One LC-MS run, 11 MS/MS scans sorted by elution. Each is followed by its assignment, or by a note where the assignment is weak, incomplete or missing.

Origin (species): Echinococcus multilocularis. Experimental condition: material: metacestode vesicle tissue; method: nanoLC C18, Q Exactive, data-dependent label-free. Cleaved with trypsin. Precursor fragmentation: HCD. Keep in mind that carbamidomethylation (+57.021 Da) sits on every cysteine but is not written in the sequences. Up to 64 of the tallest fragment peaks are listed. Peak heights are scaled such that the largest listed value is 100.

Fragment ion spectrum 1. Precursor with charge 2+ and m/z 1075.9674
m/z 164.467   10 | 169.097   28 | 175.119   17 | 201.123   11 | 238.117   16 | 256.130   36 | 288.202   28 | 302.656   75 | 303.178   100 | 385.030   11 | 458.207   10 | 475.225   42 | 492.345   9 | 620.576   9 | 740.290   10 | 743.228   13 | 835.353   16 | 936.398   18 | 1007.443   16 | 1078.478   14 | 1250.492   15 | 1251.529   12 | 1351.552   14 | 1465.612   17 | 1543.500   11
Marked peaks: 175.119 is y1 +R; 303.178 is y2 +Q; 475.225 is y4 +GD; 835.353 is y8; 936.398 is y9 +T; 1007.443 is y10 +A; 1078.478 is y11 +A; 1351.552 is y14 +TGD; 1465.612 is y15 +N; 201.123 is a2; 169.097 is int(PA); 238.117 is int(PAS-H2O); 256.130 is int(PAS); 458.207 is int(PASMA)
Match: DLPASMANTGDAATSSAN(+0.98)GDQR
Certainty: 0.90
Calculated mass: 2149.9182 Da
Protein match: GCS light chain (EmuJ_000887650, A0A068YG87)

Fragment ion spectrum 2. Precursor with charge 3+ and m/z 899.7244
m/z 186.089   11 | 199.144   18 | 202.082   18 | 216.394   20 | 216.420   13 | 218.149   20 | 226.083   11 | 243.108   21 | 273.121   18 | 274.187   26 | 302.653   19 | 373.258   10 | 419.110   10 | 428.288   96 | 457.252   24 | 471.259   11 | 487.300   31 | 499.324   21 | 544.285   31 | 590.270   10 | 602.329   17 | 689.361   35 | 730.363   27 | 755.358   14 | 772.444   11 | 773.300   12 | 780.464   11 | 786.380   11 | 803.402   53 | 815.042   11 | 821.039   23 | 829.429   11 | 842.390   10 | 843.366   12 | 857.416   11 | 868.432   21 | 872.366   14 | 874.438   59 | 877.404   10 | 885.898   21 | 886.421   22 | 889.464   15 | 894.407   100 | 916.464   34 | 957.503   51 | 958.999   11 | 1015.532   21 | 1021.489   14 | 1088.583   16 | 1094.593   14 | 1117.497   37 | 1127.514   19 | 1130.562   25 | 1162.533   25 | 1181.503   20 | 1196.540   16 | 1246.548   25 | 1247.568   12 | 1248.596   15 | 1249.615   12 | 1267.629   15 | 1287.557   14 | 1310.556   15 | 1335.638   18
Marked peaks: 274.187 is y2 +VR; 373.258 is y3 +V; 487.300 is y4 +N; 602.329 is y5 +D; 689.361 is y6 +S; 803.402 is y7 +N; 874.438 is y8 +A; 1021.489 is y9 +M(+15.99); 1181.503 is y10 +C; 1310.556 is y11 +E; 186.089 is b2 +AN; 755.358 is b7; 868.432 is b8 +L; 1127.514 is b11 +SGD; 1287.557 is b12 +C; 786.380 is y7-NH3; 857.416 is y8-NH3; 1246.548 is y11-CH4SO; 273.121 is int(ANS)
Match: ANTPHAYLSGDCVECM(+15.99)ANSDNVVR as its M+1 isotope
Certainty: 0.99
Calculated mass: 2695.1425 Da
Protein match: Probable mannose-6-phosphate isomerase (PMIH, Q9GP38)

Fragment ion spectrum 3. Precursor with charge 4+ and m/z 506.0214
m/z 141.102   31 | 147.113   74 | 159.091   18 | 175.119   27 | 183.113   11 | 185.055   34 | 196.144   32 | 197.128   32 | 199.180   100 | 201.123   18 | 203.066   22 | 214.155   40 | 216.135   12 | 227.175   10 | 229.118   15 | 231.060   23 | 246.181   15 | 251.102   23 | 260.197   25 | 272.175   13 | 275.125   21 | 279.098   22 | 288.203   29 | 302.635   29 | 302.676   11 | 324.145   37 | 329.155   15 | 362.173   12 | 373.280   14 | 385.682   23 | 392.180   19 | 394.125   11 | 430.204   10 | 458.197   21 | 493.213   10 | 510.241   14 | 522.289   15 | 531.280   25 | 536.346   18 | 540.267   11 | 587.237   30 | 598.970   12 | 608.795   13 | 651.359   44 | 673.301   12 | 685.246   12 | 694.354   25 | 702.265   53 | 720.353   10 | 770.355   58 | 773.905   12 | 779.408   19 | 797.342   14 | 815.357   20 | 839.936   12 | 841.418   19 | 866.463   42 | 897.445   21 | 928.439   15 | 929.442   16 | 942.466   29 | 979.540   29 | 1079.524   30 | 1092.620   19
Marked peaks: 147.113 is y1 +K; 246.181 is y2 +V; 197.128 is y3++ +F; 522.289 is y4 +E; 866.463 is y7 +SKE; 979.540 is y8 +I; 1092.620 is y9 +L; 839.936 is y14++; 897.445 is y15++ +D; 227.175 is b2 +II; 928.439 is b8; 773.905 is y13-NH3++; 199.180 is a2; 929.442 is b8 13C
Match: IIDDDNNKLISKEEFVK as its M+1 isotope
Certainty: 0.99
Calculated mass: 2019.0524 Da
Protein match: Calcyphosin protein (A0A068Y9B8)

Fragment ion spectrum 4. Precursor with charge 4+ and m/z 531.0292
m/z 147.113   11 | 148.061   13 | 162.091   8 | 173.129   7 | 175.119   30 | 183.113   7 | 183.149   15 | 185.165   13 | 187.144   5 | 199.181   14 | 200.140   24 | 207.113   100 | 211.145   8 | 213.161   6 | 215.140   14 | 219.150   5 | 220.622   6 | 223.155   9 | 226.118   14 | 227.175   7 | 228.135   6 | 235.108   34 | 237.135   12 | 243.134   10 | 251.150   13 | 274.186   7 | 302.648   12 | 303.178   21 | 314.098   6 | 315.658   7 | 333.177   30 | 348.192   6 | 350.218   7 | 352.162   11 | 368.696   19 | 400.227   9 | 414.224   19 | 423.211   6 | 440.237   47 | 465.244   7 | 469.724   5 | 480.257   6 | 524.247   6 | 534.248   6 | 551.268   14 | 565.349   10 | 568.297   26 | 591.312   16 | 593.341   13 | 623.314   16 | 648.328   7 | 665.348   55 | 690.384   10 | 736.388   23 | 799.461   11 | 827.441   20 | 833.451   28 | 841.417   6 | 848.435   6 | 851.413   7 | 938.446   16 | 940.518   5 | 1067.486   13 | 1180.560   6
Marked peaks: 175.119 is y1 +R; 303.178 is y2 +Q; 440.237 is y3 +H; 220.622 is y3++; 568.297 is y4 +Q; 665.348 is y5 +P; 333.177 is y5++; 736.388 is y6 +A; 368.696 is y6++; 851.413 is y7 +D; 938.446 is y8 +S; 469.724 is y8++; 1067.486 is y9 +E; 534.248 is y9++; 1180.560 is y10 +I; 235.108 is b2 +SF; 348.192 is b3 +L; 591.312 is b5 +KD; 690.384 is b6 +V; 827.441 is b7 +H; 414.224 is b7++; 940.518 is b8 +I; 423.211 is y3-NH3; 551.268 is y4-NH3; 648.328 is y5-NH3; 207.113 is a2; 199.181 is int(II-CO); 215.140 is int(IE-CO); 223.155 is int(HI-CO); 226.118 is int(PQ); 227.175 is int(II); 237.135 is int(VH); 243.134 is int(IE); 251.150 is int(HI); 350.218 is int(VHI); 352.162 is int(DVH); 465.244 is int(DVHI); 480.257 is int(KDVH)
Match: SFLKDVHIIESDAPQHQR as its M+1 isotope
Certainty: 0.99
Calculated mass: 2119.0811 Da
Protein match: Tegumental antigen (EmuJ_001001400, A0A068YJ49)

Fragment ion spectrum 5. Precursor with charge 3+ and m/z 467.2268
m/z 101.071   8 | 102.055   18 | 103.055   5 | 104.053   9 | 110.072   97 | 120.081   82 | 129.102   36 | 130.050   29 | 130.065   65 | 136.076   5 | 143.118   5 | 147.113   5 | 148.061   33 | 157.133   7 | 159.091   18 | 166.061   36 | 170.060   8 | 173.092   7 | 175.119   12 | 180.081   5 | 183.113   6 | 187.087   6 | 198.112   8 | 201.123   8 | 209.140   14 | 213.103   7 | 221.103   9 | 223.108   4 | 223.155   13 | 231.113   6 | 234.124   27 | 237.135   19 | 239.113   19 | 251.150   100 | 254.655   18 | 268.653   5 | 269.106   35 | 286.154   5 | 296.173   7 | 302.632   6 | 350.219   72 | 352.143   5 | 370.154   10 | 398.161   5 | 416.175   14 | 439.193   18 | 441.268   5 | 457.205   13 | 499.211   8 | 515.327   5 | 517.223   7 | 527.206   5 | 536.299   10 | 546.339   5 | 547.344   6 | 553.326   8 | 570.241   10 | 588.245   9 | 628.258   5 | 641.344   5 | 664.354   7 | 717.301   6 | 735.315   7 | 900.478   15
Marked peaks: 148.061 is y1 +E; 457.205 is y4 +HTA; 588.245 is y5 +M; 735.315 is y6 +F; 251.150 is b2 +IH; 350.219 is b3 +V; 536.299 is b4 +W; 268.653 is b4++; 664.354 is b5 +Q; 130.050 is y1-H2O; 439.193 is y4-H2O; 717.301 is y6-H2O; 223.155 is a2; 173.092 is int(TA); 209.140 is int(HV-CO); 221.103 is int(HT-H2O); 237.135 is int(HV); 239.113 is int(HT); 269.106 is int(MH); 286.154 is int(VW); 352.143 is int(MHT-H2O); 370.154 is int(MHT); 416.175 is int(FMH); 517.223 is int(FMHT); 101.071 is Imm-Q; 102.055 is Imm-E; 104.053 is Imm-M; 110.072 is Imm-H; 120.081 is Imm-F; 159.091 is Imm-W
Match: IHVWQFMHTAE as its M+1 isotope
Certainty: 0.99
Calculated mass: 1397.6550 Da
Protein match: Small ribosomal subunit protein RACK1 (EmuJ_001132500, A0A068YN68)

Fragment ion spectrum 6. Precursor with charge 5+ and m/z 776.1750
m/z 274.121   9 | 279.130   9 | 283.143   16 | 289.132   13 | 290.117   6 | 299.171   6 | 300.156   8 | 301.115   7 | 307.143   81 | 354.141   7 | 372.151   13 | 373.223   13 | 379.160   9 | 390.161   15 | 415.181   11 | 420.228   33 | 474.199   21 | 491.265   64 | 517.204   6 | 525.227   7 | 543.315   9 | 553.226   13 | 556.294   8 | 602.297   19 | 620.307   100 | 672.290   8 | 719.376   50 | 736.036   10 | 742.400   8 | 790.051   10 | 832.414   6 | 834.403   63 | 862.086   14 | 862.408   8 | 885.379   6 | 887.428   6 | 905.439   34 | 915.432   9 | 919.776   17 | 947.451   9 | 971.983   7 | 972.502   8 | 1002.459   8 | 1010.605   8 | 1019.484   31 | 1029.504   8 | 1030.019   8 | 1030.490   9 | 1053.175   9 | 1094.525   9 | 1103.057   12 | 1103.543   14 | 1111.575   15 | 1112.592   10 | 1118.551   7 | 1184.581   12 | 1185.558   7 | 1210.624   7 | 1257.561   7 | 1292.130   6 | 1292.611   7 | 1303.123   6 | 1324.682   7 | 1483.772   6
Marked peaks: 307.143 is y2 +CK; 420.228 is y3 +L; 491.265 is y4 +A; 620.307 is y5 +E; 719.376 is y6 +V; 834.403 is y7 +D; 905.439 is y8 +A; 1019.484 is y9 +N; 1118.551 is y10 +V; 390.161 is b4; 553.226 is b5 +Y; 832.414 is b22+++; 919.776 is b24+++ +FD; 289.132 is y2-H2O; 290.117 is y2-NH3; 602.297 is y5-H2O; 887.428 is y8-H2O; 1002.459 is y9-NH3; 372.151 is b4-H2O; 525.227 is a5; 274.121 is int(LC); 300.156 is int(VEA); 301.115 is int(NAD); 373.223 is int(KPF); 379.160 is int(SQY); 415.181 is int(ADVE); 474.199 is int(PNFD)
Match: SSSQYFDCNGKPFKPTLKPTPNFDVNADVEALCK as its M+2 isotope
Certainty: 0.60
Competing matches: SSSQYFDCN(+0.98)GKPFKPTLKPTPNFDVNADVEALCK as its M+1 isotope, 0.25; anything else, 0.15
A deamidated peptide is hard to tell from a heavier isotope of the unmodified one.
Protein match: Annexin (EmuJ_000193700, A0A087W0H7)

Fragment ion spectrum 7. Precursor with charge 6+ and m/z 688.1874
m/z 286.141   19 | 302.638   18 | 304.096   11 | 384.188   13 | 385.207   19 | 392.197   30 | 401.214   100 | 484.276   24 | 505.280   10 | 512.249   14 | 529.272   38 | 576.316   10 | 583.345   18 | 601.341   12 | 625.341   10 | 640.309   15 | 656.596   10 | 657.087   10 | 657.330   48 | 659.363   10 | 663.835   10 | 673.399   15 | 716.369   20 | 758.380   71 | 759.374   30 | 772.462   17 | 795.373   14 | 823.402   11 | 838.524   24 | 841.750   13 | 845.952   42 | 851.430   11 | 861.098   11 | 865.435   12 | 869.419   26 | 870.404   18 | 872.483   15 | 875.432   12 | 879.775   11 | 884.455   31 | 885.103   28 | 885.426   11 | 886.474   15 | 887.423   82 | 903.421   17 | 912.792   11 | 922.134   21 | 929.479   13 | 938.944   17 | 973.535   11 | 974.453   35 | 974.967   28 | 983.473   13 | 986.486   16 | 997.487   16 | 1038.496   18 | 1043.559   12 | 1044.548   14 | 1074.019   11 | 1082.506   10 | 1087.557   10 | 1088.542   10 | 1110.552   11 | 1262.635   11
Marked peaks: 401.214 is y3 +PER; 529.272 is y4 +Q; 758.380 is y6 +TQ; 887.423 is y7 +E; 986.486 is y8 +V; 1087.557 is y9 +T; 657.330 is b5; 903.421 is b15++; 938.944 is b16++ +A; 974.453 is b17++ +A; 1038.496 is b18++ +K; 884.455 is b23+++; 922.134 is b24+++ +L; 384.188 is y3-NH3; 512.249 is y4-NH3; 869.419 is y7-H2O; 870.404 is y7-NH3; 640.309 is b5-NH3; 392.197 is int(PFF); 505.280 is int(PFFI); 576.316 is int(PFFIA)
Match: KHDIYISCVSHDHNVAAKPFFIALVATTVETQQPER as its M+2 isotope
Certainty: 0.90
Calculated mass: 4121.0793 Da
Protein match: Rab GDP dissociation inhibitor (EmuJ_000767200, A0A068YD19)

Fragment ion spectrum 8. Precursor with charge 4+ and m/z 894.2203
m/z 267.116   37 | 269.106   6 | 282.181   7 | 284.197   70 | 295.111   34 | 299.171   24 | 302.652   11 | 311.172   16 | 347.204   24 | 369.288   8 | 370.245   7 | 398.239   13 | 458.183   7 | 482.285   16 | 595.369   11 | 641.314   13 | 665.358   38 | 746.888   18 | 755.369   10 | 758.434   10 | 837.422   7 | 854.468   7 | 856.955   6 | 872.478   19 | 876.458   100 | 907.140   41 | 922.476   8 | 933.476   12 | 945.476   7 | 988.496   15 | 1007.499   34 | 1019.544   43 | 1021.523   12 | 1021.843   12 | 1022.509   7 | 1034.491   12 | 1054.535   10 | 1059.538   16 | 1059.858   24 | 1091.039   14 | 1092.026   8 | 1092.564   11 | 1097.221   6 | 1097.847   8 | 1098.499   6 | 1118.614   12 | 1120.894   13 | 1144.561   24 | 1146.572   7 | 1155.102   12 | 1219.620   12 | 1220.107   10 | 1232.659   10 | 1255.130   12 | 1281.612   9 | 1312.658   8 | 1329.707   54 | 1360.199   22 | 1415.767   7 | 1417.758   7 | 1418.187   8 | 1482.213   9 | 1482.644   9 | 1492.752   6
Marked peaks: 347.204 is y3 +ATR; 876.458 is y8; 1007.499 is y9 +M; 1144.561 is y10 +H; 1281.612 is y11 +H; 641.314 is y11++; 755.369 is y13++ +VE; 933.476 is y16++ +IKD; 1034.491 is y18++ +SD; 1091.039 is y19++ +L; 1155.102 is y20++ +K; 1219.620 is y21++ +E; 1255.130 is y22++ +A; 1360.199 is y24++ +PL; 907.140 is y24+++; 945.476 is y25+++ +D; 1482.213 is y26++ +E; 988.496 is y26+++; 1021.523 is y27+++ +V; 1059.538 is y28+++ +N; 1097.221 is y29+++ +I; 1120.894 is y30+++ +A; 284.197 is b3 +VIA; 854.468 is b8; 1146.572 is y20-NH3++; 837.422 is b8-NH3; 1118.614 is b11-NH3; 269.106 is int(HM); 282.181 is int(PLA); 299.171 is int(AIN); 398.239 is int(AINV)
Match: VIAINVEDPLAEKLSDIKDVEHHMPGFLDATR as its M+1 isotope
Certainty: 0.98
Calculated mass: 3571.8345 Da
Protein match: Inorganic pyrophosphatase (EmuJ_000487400, A0A068Y611)

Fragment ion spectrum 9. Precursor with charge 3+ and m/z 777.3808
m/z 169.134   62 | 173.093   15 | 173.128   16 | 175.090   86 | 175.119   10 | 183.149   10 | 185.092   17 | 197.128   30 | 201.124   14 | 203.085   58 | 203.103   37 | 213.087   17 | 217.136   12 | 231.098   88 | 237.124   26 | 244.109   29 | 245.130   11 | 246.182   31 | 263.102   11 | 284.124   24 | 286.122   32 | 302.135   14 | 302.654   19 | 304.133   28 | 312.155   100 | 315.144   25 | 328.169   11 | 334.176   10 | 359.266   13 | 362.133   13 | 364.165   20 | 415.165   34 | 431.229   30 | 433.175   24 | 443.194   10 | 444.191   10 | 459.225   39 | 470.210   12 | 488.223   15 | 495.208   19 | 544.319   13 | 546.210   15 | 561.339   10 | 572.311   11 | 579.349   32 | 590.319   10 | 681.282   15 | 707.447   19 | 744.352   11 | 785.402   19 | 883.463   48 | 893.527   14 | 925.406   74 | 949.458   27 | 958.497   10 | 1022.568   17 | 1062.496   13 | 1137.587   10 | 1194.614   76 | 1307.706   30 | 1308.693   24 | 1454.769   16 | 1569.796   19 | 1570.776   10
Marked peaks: 246.182 is y2 +VK; 359.266 is y3 +I; 579.349 is y5 +GY; 707.447 is y6 +K; 893.527 is y7 +W; 1022.568 is y8 +E; 1137.587 is y9 +D; 1194.614 is y10 +G; 1307.706 is y11 +L; 1454.769 is y12 +F; 1569.796 is y13 +D; 785.402 is y13++; 883.463 is y15++ +PV; 203.085 is b2 +MA; 304.133 is b3 +T; 433.175 is b4 +E; 286.122 is b3-H2O; 415.165 is b4-H2O; 546.210 is b5-H2O; 175.090 is a2; 284.124 is int(ATE-H2O); 302.135 is int(ATE); 312.155 is int(PVD); 328.169 is int(MPV); 334.176 is int(GYI); 443.194 is int(MPVD); 459.225 is int(PVDF); 572.311 is int(PVDFL)
Match: MATEMPVDFLGDEWKGYIVK as its M+1 isotope
Certainty: 0.99
Calculated mass: 2328.1170 Da
Protein match: 40S ribosomal protein S6 (EmuJ_000877900, A0A068YG06)

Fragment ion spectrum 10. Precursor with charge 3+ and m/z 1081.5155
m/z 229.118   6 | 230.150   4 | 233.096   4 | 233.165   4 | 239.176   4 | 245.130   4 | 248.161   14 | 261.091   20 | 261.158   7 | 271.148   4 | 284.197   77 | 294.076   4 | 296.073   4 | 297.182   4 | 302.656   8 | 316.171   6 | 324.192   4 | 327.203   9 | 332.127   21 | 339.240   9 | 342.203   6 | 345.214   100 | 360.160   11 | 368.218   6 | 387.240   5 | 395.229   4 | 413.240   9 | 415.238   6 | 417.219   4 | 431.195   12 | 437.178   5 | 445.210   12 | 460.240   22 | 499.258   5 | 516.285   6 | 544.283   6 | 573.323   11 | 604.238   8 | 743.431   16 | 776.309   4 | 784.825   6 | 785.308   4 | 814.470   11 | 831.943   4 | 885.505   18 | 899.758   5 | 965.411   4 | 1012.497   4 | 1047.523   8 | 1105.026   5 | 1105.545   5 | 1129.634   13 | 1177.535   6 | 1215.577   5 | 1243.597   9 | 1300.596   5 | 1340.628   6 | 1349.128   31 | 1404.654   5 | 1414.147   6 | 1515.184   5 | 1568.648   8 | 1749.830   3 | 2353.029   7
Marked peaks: 248.161 is y2 +TK; 345.214 is y3 +P; 460.240 is y4 +D; 573.323 is y5 +I; 743.431 is y7 +GI; 814.470 is y8 +A; 885.505 is y9 +A; 1129.634 is y11 +MI; 831.943 is y15++; 1047.523 is y19++; 1105.026 is y20++ +D; 1243.597 is y23++ +GGY; 1414.147 is y26++ +EPN(+0.98); 1515.184 is y28++ +AM; 284.197 is b3 +VLA; 415.238 is b4 +M; 544.283 is b5 +E; 230.150 is y2-H2O; 327.203 is y3-H2O; 1340.628 is y25-H2O++; 387.240 is a4; 516.285 is a5; 229.118 is int(ID); 233.096 is int(ME-CO); 245.130 is int(MI); 261.091 is int(ME); 316.171 is int(LAM); 332.127 is int(AME); 342.203 is int(IID); 360.160 is int(DMI); 431.195 is int(DMIA); 445.210 is int(LAME)
Match: VLAMEPN(+0.98)GGYDAMNDRYVDMIAAGIIDPTK as its M+1 isotope
Certainty: 0.75
Competing matches: VLAMEPNGGYDAMNDRYVDMIAAGIIDPTK as its M+2 isotope, 0.10; anything else, 0.15
A deamidated peptide is hard to tell from a heavier isotope of the unmodified one.
Protein match: Heat shock protein 60 (EmuJ_001190900, A0A068XUP7)

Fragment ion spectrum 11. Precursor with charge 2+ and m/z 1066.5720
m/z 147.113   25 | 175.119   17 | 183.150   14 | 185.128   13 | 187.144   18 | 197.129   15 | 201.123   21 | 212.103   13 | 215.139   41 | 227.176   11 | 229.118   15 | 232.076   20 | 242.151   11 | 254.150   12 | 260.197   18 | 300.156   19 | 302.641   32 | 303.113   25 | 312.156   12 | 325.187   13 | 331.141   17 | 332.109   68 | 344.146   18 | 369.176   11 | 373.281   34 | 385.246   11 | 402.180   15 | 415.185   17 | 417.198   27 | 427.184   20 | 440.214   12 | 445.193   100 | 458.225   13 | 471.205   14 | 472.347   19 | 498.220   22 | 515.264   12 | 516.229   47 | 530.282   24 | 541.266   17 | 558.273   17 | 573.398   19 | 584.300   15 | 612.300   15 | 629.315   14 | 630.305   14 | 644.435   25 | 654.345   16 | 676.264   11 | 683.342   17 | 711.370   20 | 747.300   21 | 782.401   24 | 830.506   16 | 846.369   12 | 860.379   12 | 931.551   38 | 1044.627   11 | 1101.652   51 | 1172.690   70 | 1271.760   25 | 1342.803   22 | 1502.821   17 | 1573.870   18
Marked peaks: 147.113 is y1 +K; 260.197 is y2 +I; 373.281 is y3 +L; 472.347 is y4 +V; 573.398 is y5 +T; 644.435 is y6 +A; 830.506 is y8 +AD; 931.551 is y9 +T; 1044.627 is y10 +I; 1101.652 is y11 +G; 1172.690 is y12 +A; 1271.760 is y13 +V; 1342.803 is y14 +A; 1502.821 is y15 +C; 1573.870 is y16 +A; 215.139 is b2 +IT; 445.193 is b4 +DD; 558.273 is b5 +I; 629.315 is b6 +A; 860.379 is b8 +CA; 197.129 is b2-H2O; 312.156 is b3-H2O; 427.184 is b4-H2O; 187.144 is a2; 417.198 is a4; 530.282 is a5; 185.128 is int(IA); 201.123 is int(TV); 227.176 is int(LI); 229.118 is int(DI); 232.076 is int(AC); 242.151 is int(AVA); 300.156 is int(DIA); 303.113 is int(ACA); 331.141 is int(CAV); 332.109 is int(TDD); 344.146 is int(DDI); 385.246 is int(ATVL); 402.180 is int(ACAV); 415.185 is int(DDIA)
Match: ITDDIACAVAGITADATVLIK as its M+1 isotope
Certainty: 0.99
Calculated mass: 2130.1242 Da
Protein match: Proteasome subunit alpha type (EmuJ_000864950, A0A068YCM8)